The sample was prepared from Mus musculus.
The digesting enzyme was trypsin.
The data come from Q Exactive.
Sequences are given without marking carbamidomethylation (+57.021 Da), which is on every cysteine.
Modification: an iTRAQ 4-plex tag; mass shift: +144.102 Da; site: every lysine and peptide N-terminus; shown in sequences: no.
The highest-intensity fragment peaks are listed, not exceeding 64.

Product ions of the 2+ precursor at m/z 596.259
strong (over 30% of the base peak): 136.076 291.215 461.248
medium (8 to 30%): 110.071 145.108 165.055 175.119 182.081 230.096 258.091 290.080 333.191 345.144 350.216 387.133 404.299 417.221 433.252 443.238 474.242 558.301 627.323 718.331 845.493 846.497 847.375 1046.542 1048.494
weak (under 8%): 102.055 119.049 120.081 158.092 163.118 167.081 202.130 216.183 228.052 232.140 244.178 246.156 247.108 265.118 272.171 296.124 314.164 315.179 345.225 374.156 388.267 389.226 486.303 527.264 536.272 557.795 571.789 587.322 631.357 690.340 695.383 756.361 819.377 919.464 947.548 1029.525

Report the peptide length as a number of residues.
Residues: 8.

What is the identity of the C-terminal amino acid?
Y = tyrosine.

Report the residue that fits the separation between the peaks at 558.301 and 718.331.
A difference of 160.030 is observed; it matches cysteine (C) with carbamidomethylation, residue mass 160.031.

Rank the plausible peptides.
{"STQPCEYY": "confident"}

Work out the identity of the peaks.
182.081 → y1
345.144 → y2
232.140 → b1
333.191 → b2
461.248 → b3
558.301 → b4
718.331 → b5
847.375 → b6
315.179 → b2-H2O
443.238 → b3-H2O
433.252 → a3
690.340 → a5
819.377 → a6
230.096 → PC-CO internal
258.091 → PC internal
290.080 → CE internal
387.133 → PCE internal
102.055 → immonium E
136.076 → immonium Y
145.108 → whole tag

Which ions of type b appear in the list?
b1, b2, b3, b4, b5 and b6.

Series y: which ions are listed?
y1 and y2.

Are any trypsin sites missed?
No missed sites.